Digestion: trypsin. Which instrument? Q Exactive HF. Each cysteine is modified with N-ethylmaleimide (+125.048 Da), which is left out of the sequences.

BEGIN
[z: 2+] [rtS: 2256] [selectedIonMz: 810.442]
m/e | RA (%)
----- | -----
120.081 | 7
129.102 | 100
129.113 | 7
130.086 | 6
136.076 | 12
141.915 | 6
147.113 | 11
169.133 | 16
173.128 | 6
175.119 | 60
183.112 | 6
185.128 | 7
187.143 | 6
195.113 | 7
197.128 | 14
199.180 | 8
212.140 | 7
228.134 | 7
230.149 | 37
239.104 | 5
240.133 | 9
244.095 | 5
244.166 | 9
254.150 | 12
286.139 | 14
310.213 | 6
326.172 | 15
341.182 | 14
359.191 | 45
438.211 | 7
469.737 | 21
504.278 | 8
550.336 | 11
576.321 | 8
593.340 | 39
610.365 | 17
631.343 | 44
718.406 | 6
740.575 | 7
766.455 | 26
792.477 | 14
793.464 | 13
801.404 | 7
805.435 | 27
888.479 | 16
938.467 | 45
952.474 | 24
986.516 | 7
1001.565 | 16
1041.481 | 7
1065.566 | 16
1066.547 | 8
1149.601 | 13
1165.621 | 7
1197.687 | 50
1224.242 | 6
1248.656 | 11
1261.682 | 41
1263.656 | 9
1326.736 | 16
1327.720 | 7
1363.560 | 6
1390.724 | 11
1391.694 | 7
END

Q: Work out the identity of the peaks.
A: y1 175.119; y4 504.278; y6 718.406; y7 805.435; y8 952.474; y9 1065.566; y11 1261.682; y11^2 631.343; y12 1390.724; b2 230.149; b3 359.191; y8-CH4SO 888.479; y9-CH4SO 1001.565; y11-CH4SO 1197.687; b2-H2O 212.140; b3-H2O 341.182; internal-PVI 310.213; internal-EPV 326.172; R immonium 129.113

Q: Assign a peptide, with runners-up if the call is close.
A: {"TKEPVIM(+15.99)STLETVR": 0.90}

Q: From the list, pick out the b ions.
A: b2 and b3.

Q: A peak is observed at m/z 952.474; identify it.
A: For m/z 952.474, the assignment is y8: the last 8 residues (MSTLETVR), charge 1+.

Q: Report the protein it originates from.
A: Dystrophin (Dmd, P11530), residues 2849 to 2862.

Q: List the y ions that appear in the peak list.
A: y1, y4, y6, y7, y8, y9, y11 and y12.